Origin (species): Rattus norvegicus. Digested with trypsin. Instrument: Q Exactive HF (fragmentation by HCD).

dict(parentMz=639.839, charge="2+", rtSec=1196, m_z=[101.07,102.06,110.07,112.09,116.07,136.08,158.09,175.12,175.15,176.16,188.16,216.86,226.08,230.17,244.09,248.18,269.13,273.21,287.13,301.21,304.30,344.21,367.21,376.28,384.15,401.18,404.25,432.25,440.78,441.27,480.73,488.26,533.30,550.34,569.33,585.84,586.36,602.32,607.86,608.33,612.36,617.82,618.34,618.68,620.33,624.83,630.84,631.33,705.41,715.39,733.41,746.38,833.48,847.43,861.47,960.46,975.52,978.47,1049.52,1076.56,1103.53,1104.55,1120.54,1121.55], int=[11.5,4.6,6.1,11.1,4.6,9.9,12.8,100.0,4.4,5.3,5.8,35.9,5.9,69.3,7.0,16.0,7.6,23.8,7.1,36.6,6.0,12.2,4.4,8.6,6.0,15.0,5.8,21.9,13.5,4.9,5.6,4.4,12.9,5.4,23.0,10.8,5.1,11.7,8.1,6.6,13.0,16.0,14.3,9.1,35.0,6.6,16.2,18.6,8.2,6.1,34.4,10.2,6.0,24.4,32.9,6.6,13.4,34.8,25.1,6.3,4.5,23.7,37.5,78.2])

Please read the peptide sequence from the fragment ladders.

A neutral mass of 1277.663 Da follows from the precursor at m/z 639.839 with charge 2+.

With water plus a proton (19.018) as the starting point, the y ladder from the C-terminus reads:
y1 175.12: +156.10 = R
y? 746.38: +571.26 = a gap that this step does not resolve
y? 847.43: +101.05 = T
y? 978.47: +131.04 = M
From the last y ion to the whole peptide (MH+): 300.20 = A with the terminal +229.16

b ions: N-terminus first, starting mass one proton (1.007):
b1 301.21: +300.20 = A with the terminal +229.16
b2 432.25: +131.04 = M
b3 533.30: +101.05 = T
b4 620.33: +87.03 = S
b5 733.41: +113.08 = L/I
b6 861.47: +128.06 = Q
b7 975.52: +114.05 = N
b8 1104.55: +129.03 = E
From the last b ion up to MH+ less water: 156.11 = R

The peptide comes out as [TMT6plex]-AMTSLQNER, calculated mass 1277.660 Da. The ladders do not distinguish L from I.

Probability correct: 0.99
Marked peaks:
- 175.12: y1
- 746.38: y6
- 847.43: y7
- 978.47: y8
- 301.21: b1
- 432.25: b2
- 533.30: b3
- 620.33: b4
- 733.41: b5
- 861.47: b6
- 975.52: b7
- 1104.55: b8
- 158.09: y1-NH3
- 287.13: y2-NH3
- 401.18: y3-NH3
- 960.46: y8-H2O
- 480.73: y8-H2O 2+
- 602.32: b4-H2O
- 715.39: b5-H2O
- 273.21: a1
- 404.25: a2
- 705.41: a5
- 833.48: a6
- 1076.56: a8
- 630.84: precursor-H2O 2+
- 631.33: precursor-NH3 2+
- 226.08: internal NE-H2O
- 244.09: internal NE
- 101.07: Imm-Q
- 102.06: Imm-E
- 112.09: Imm-R-NH3
- 230.17: whole tag